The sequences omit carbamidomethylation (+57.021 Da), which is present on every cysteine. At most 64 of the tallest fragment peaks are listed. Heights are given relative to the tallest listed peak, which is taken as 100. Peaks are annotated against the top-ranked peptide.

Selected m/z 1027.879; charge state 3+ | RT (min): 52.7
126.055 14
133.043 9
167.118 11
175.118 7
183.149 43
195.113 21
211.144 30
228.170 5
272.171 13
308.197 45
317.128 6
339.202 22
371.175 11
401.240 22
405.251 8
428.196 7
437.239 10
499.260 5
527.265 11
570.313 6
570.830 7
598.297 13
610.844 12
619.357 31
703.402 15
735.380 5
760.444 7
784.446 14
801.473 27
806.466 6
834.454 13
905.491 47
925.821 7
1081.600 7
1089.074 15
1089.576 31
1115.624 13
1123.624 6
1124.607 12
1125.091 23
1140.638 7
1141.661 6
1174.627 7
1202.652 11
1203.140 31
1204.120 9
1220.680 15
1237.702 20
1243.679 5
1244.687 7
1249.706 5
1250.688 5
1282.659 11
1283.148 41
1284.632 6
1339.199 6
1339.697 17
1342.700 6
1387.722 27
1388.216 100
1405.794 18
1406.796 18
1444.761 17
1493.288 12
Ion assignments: y1 = 175.118, y2 = 272.171, y6 = 801.473, y6++ = 401.240, y9 = 1140.638, y9++ = 570.830, y10 = 1237.702, y10++ = 619.357, y12 = 1405.794, y12++ = 703.402, y18++ = 1089.074, y22++ = 1282.659, y23++ = 1339.199, y24++ = 1387.722, b2 = 195.113, b3 = 308.197, b4 = 405.251, b7 = 735.380, b8 = 834.454, b9 = 905.491, b11 = 1115.624, b12 = 1243.679, y6-NH3 = 784.446, y9-NH3 = 1123.624, y10-NH3 = 1220.680, y10-NH3++ = 610.844, a2 = 167.118, int(PL-CO) = 183.149, int(PL) = 211.144, int(CGV) = 317.128, int(PLQ) = 339.202, int(PLC) = 371.175, int(PLCG) = 428.196, int(PPLE) = 437.239, int(PLCGV) = 527.265, int(PLCGVA) = 598.297, immonium C(cam) = 133.043, y18++ isotope = 1089.576, b12 isotope = 1244.687, y23++ isotope = 1339.697, y12 isotope = 1406.796
Proposed peptides:
  PPLPLCGVAPLQCCLPAPPLEPYLRPR, 99%
Chemical formula: C140H225N37O35S3; Matched intensity: 66%; Bond coverage: 15 of 26; Residues whose order the peaks leave open: C6-G7, P10-L11, C13-L15, P16-A17, P19-E21, P22-R25

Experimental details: Recorded for this sample: run type: standard. For these spectra the fragmentation method was HCD. The peptides are synthetic standards.